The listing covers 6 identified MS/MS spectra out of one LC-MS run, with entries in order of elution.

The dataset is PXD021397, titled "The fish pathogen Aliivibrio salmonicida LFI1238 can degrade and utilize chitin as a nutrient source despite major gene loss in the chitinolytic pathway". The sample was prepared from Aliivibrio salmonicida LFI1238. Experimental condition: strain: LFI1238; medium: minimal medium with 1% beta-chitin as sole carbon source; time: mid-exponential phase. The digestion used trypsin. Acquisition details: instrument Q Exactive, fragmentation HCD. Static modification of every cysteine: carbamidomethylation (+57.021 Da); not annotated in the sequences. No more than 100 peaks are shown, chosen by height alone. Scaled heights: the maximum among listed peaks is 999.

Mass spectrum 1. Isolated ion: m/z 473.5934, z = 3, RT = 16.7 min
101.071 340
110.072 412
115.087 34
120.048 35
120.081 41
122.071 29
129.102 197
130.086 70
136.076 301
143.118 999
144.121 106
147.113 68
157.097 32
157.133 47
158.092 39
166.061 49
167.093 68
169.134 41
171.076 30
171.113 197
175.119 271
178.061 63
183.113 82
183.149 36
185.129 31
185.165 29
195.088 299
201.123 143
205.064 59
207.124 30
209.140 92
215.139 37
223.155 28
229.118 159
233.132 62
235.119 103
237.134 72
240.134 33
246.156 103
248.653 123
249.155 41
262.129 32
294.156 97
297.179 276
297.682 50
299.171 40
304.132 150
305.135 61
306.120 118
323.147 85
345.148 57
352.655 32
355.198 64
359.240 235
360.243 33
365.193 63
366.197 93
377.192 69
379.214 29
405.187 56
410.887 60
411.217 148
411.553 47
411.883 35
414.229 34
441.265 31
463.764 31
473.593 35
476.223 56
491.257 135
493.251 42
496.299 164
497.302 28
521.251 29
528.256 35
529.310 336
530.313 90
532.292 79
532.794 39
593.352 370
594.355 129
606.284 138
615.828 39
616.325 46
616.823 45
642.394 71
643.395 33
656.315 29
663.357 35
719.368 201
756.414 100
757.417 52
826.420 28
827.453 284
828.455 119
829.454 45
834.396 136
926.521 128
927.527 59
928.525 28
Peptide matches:
1. GIQGHVAYPHIAR (99%)
Chemical formula: C64H99N21O16
Matched intensity: 64%
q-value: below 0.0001
From protein: Succinyl-diaminopimelate desuccinylase (dapE, B6EJS8)
Precursor neutral mass: 1417.758 Da
Order not fixed by the main ion series: G1-I2
Peak annotations: 143.118 is a2, 110.072 is immonium H, 593.352 is y5, 101.071 is immonium Q, 136.076 is immonium Y, 195.088 is internal-GH, 827.453 is y7, 297.179 is y5++, 175.119 is y1, 359.240 is y3, 171.113 is b2, 496.299 is y4, 594.355 is y5 isotope, 926.521 is y8, 248.653 is y4++, 828.455 is y7 isotope, 144.121 is a2 isotope, 235.119 is internal-PH, 246.156 is y2, 756.414 is y6, 294.156 is internal-GHV, 209.140 is internal-HV-CO, 323.147 is internal-QGH, 532.292 is y9++, 237.134 is internal-HV, 167.093 is internal-GH-CO, 365.193 is internal-GHVA, 927.527 is y8 isotope, 476.223 is b5-NH3, 757.417 is y6 isotope, 297.682 is y5++ isotope, 157.133 is internal-IA-CO, 616.325 is y11-NH3++, 829.454 is y7 2nd isotope, 616.823 is y11-NH3++ isotope, 493.251 is b5, 249.155 is y4++ isotope, 299.171 is b3, 532.794 is y9++ isotope, 158.092 is y1-NH3, 663.357 is b7, 473.593 is precursor+++, 414.229 is y7++, 360.243 is y3 isotope, 463.764 is y8++, 185.129 is internal-IA, 207.124 is internal-PH-CO, 497.302 is y4 isotope, 928.525 is y8 2nd isotope, 826.420 is b8
Probable second peptide in the scan: LDLDTQSR, 2+, precursor 474.24. Ions: 229.118 is b2, 491.257 is y4, 606.284 is y5, 719.368 is y6, 834.396 is y7

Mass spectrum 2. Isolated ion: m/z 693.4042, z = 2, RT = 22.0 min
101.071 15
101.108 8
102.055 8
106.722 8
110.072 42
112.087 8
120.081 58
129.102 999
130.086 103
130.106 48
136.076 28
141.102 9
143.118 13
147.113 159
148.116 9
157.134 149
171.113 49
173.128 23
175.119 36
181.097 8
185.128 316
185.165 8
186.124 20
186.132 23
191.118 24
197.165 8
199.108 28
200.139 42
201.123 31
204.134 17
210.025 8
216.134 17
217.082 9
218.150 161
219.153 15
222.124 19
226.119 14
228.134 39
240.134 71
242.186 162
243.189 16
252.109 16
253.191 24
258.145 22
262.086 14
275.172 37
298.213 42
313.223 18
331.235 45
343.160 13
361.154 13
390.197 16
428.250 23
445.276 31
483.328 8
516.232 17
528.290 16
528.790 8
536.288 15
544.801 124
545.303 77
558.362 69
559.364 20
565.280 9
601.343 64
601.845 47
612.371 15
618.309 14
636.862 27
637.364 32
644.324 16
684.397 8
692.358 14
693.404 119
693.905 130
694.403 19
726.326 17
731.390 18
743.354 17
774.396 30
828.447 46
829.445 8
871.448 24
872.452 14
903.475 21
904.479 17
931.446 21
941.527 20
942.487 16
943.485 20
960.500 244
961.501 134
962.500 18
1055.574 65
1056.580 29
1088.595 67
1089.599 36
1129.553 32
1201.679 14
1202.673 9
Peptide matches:
1. IALKGETDLNIAK (99%)
Chemical formula: C61H108N16O20
Matched intensity: 81%
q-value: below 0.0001
From protein: Outer membrane assembly protein (VSAL_I2229, B6EIY8)
Precursor neutral mass: 1384.794 Da
Order not fixed by the main ion series: T7-D8
Peak annotations: 129.102 is y1-H2O, 185.128 is b2, 960.500 is y9, 242.186 is internal-LK, 218.150 is y2, 147.113 is y1, 157.134 is a2, 961.501 is y9 isotope, 693.905 is precursor++ isotope, 544.801 is y10++, 693.404 is precursor++, 130.086 is y1-NH3, 545.303 is y10++ isotope, 558.362 is y5, 1088.595 is y10, 1055.574 is b10, 601.343 is y11++, 130.106 is y1-H2O isotope, 601.845 is y11++ isotope, 828.447 is b8, 331.235 is y3, 200.139 is y2-H2O, 298.213 is b3, 228.134 is internal-LN, 1089.599 is y10 isotope, 637.364 is y12++ isotope, 445.276 is y4, 201.123 is y2-NH3, 1056.580 is b10 isotope, 636.862 is y12++, 186.132 is b2 isotope, 428.250 is y4-NH3, 903.475 is y8, 559.364 is y5 isotope, 186.124 is internal-KG, 941.527 is b9, 694.403 is precursor++ 2nd isotope, 962.500 is y9 2nd isotope, 313.223 is y3-H2O, 904.479 is y8 isotope, 942.487 is y9-H2O, 243.189 is internal-LK isotope, 528.290 is b10++, 612.371 is b6, 219.153 is y2 isotope, 536.288 is y10-NH3++, 1201.679 is y11, 343.160 is internal-DLN, 1202.673 is y11 isotope, 217.082 is internal-TD, 148.116 is y1 isotope, 483.328 is b5, 101.108 is immonium K, 684.397 is precursor-H2O++, 829.445 is b8 isotope, 528.790 is b10++ isotope, 102.055 is immonium E

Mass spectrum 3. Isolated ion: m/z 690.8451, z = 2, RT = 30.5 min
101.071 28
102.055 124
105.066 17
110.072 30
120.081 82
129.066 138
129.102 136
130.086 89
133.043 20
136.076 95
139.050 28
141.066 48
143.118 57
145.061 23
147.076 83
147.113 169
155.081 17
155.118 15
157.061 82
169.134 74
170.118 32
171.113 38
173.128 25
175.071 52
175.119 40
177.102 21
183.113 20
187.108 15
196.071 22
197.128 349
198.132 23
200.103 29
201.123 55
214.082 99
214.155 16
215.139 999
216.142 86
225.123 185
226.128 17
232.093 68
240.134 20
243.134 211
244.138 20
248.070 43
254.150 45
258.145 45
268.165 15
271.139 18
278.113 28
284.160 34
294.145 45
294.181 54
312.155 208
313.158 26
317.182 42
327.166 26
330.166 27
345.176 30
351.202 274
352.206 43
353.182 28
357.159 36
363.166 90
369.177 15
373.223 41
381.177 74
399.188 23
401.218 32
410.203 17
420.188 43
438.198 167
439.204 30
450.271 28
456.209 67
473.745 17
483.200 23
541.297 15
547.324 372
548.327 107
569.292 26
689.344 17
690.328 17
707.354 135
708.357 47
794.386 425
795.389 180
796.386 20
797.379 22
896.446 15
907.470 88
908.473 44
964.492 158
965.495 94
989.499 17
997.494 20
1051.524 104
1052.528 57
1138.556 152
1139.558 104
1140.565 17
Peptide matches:
1. ELSSGLSCPVGFK (99%)
Chemical formula: C60H97N15O20S
Matched intensity: 81%
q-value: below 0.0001
From protein: Phospho-2-dehydro-3-deoxyheptonate aldolase (aroG, B6ER72)
Precursor neutral mass: 1379.676 Da
Order not fixed by the main ion series: E1-L2
Peak annotations: 215.139 is a2, 794.386 is y7, 547.324 is y5, 197.128 is internal-PV, 351.202 is y3, 243.134 is b2, 312.155 is b3-H2O, 225.123 is b2-H2O, 795.389 is y7 isotope, 147.113 is y1, 964.492 is y9, 1138.556 is y11, 129.102 is y1-H2O, 707.354 is y6, 102.055 is a1, 548.327 is y5 isotope, 1051.524 is y10, 1139.558 is y11 isotope, 214.082 is internal-SSG-H2O, 965.495 is y9 isotope, 130.086 is y1-NH3, 907.470 is y8, 216.142 is a2 isotope, 147.076 is internal-SS-CO, 157.061 is internal-SS-H2O, 120.081 is immonium F, 169.134 is internal-PV-CO, 232.093 is internal-SSG, 456.209 is b5-H2O, 1052.528 is y10 isotope, 143.118 is internal-GL-CO, 201.123 is internal-LS, 294.181 is y2, 175.071 is internal-SS, 708.357 is y6 isotope, 254.150 is internal-PVG, 258.145 is internal-SGL, 908.473 is y8 isotope, 248.070 is internal-SC, 352.206 is y3 isotope, 171.113 is internal-GL, 357.159 is internal-CPV, 401.218 is internal-PVGF, 345.176 is internal-LSSG, 450.271 is y4, 330.166 is b3, 313.158 is b3-H2O isotope, 569.292 is b6-H2O, 173.128 is internal-LS-CO, 198.132 is internal-PV isotope, 145.061 is internal-SG, 399.188 is b4-H2O, 183.113 is internal-LS-H2O, 240.134 is internal-SGL-H2O, 244.138 is b2 isotope, 796.386 is y7 2nd isotope, 133.043 is immonium C(cam), 1140.565 is y11 2nd isotope, 226.128 is b2-H2O isotope, 473.745 is y9-H2O++

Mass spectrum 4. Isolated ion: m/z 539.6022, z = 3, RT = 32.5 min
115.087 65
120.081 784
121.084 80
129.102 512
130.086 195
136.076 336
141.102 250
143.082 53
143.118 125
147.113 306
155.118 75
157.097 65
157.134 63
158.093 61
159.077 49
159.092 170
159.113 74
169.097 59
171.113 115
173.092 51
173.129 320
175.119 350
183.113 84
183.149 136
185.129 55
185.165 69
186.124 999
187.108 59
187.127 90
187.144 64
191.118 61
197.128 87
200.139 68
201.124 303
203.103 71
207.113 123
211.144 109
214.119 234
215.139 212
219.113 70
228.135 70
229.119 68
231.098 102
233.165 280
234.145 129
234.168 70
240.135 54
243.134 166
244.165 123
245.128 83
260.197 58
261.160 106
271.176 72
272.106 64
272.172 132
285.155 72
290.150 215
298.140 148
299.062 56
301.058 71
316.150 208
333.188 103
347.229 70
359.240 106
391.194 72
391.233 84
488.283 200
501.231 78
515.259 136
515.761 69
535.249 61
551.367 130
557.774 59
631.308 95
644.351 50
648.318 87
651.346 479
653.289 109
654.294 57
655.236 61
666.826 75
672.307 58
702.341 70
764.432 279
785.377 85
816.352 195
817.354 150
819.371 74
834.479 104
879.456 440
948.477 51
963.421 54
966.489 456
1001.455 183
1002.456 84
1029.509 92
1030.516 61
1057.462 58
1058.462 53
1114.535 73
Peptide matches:
1. GTMAGGLPLFHSDGTR (90%)
Chemical formula: C69H109N21O22S
Matched intensity: 14%
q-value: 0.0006
From protein: TonB-dependent iron-siderophore receptor (VSAL_I0137, B6EP95)
Precursor neutral mass: 1615.785 Da
Order not fixed by the main ion series: G1-T2, M3-L7, P8-L9, S12-D13, G14-T15
Peak annotations: 120.081 is immonium F, 175.119 is y1, 515.259 is y9++, 333.188 is y3, 1029.509 is y9, 121.084 is immonium F isotope, 819.371 is y7, 515.761 is y9++ isotope, 272.106 is b3-H2O, 1030.516 is y9 isotope, 158.093 is y1-NH3, 535.249 is y5, 672.307 is y6, 159.077 is b2

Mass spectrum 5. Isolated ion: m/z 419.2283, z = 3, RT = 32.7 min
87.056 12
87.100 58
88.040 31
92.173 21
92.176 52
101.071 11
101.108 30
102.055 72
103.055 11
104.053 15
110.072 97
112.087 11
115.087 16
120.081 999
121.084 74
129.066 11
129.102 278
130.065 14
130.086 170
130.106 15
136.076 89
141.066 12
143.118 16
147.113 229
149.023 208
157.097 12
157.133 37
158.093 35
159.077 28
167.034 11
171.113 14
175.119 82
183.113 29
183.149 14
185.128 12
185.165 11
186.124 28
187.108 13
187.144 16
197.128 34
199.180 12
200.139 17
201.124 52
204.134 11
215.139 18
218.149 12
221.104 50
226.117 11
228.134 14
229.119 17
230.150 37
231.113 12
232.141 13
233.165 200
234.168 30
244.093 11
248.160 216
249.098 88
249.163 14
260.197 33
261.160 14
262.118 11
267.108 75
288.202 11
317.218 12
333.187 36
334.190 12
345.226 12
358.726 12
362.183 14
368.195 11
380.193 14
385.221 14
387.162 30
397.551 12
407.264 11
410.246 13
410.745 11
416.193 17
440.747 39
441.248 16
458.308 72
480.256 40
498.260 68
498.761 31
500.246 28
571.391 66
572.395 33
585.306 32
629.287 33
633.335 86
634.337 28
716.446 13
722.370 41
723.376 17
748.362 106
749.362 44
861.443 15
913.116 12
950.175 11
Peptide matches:
1. FIDLRFTDTK (90%)
Chemical formula: C58H90N14O17
Matched intensity: 52%
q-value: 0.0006
From protein: Glutamine synthetase (glnA, B6EGQ9)
Precursor neutral mass: 1254.663 Da
Order not fixed by the main ion series: F1-I2, L4-D8
Peak annotations: 120.081 is immonium F, 129.102 is y1-H2O, 147.113 is y1, 248.160 is y2, 233.165 is a2, 130.086 is y1-NH3, 121.084 is immonium F isotope, 498.260 is y8++, 201.124 is internal-ID-CO, 440.747 is y7++, 230.150 is y2-H2O, 88.040 is immonium D, 498.761 is y8++ isotope, 234.168 is a2 isotope, 101.108 is immonium K, 229.119 is internal-ID, 441.248 is y7++ isotope, 130.106 is y1-H2O isotope, 261.160 is b2, 249.163 is y2 isotope, 385.221 is internal-DLR, 112.087 is immonium R-NH3

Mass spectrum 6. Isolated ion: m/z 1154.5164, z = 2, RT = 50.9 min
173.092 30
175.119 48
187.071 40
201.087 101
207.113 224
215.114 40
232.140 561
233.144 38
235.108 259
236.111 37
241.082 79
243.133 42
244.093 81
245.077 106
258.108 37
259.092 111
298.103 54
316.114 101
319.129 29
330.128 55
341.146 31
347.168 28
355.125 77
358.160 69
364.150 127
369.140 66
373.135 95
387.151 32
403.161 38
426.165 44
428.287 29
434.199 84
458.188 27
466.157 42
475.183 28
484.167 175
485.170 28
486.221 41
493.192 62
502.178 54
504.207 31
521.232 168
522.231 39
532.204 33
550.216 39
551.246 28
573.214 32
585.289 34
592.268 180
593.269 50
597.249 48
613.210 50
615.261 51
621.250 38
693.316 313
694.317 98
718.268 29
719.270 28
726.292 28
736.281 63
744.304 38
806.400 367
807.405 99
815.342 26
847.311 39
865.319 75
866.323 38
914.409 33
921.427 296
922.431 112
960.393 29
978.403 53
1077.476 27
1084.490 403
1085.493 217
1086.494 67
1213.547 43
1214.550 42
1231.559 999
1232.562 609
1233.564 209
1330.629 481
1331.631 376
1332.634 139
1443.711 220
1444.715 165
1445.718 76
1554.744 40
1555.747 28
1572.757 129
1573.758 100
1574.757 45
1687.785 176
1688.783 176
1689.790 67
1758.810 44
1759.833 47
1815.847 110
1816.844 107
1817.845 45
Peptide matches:
1. YAEEGADELVFYDITASSDGR (99%)
Chemical formula: C100H146N24O39
Matched intensity: 90%
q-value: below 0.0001
From protein: Imidazole glycerol phosphate synthase subunit HisF (hisF, B6EJ93)
Precursor neutral mass: 2307.018 Da
Order not fixed by the main ion series: Y1-A2
Peak annotations: 1231.559 is y11, 1232.562 is y11 isotope, 232.140 is y2, 1330.629 is y12, 1084.490 is y10, 1331.631 is y12 isotope, 806.400 is y8, 693.316 is y7, 921.427 is y9, 235.108 is b2, 207.113 is a2, 1443.711 is y13, 1085.493 is y10 isotope, 1233.564 is y11 2nd isotope, 592.268 is y6, 1687.785 is y15, 1688.783 is y15 isotope, 521.232 is y5, 1444.715 is y13 isotope, 1332.634 is y12 2nd isotope, 1572.757 is y14, 364.150 is b3, 922.431 is y9 isotope, 259.092 is internal-EE, 1815.847 is y17, 1816.844 is y17 isotope, 245.077 is internal-DE, 201.087 is internal-AE, 316.114 is internal-EEG, 1573.758 is y14 isotope, 807.405 is y8 isotope, 694.317 is y7 isotope, 373.135 is internal-EGAD, 434.199 is y4, 244.093 is internal-GAD, 241.082 is internal-EE-H2O, 1445.718 is y13 2nd isotope, 865.319 is b8, 358.160 is internal-DEL, 1689.790 is y15 2nd isotope, 1086.494 is y10 2nd isotope, 736.281 is b7, 493.192 is b4, 330.128 is internal-AEE, 298.103 is internal-EEG-H2O, 978.403 is b9, 593.269 is y6 isotope, 175.119 is y1, 1817.845 is y17 2nd isotope, 1574.757 is y14 2nd isotope, 426.165 is internal-FYD, 1758.810 is y16, 1213.547 is y11-H2O, 243.133 is internal-EL, 1214.550 is y11-H2O isotope, 1554.744 is y14-H2O, 187.071 is internal-EG, 215.114 is y2-NH3, 550.216 is b5, 522.231 is y5 isotope, 847.311 is b8-H2O, 233.144 is y2 isotope, 621.250 is b6, 866.323 is b8 isotope, 236.111 is b2 isotope, 258.108 is internal-EGA, 532.204 is b5-H2O, 387.151 is internal-AEEG, 504.207 is y5-NH3, 173.092 is internal-TA, 960.393 is b9-H2O, 718.268 is b7-H2O, 347.168 is y3, 475.183 is b4-H2O, 1555.747 is y14-H2O isotope, 1077.476 is b10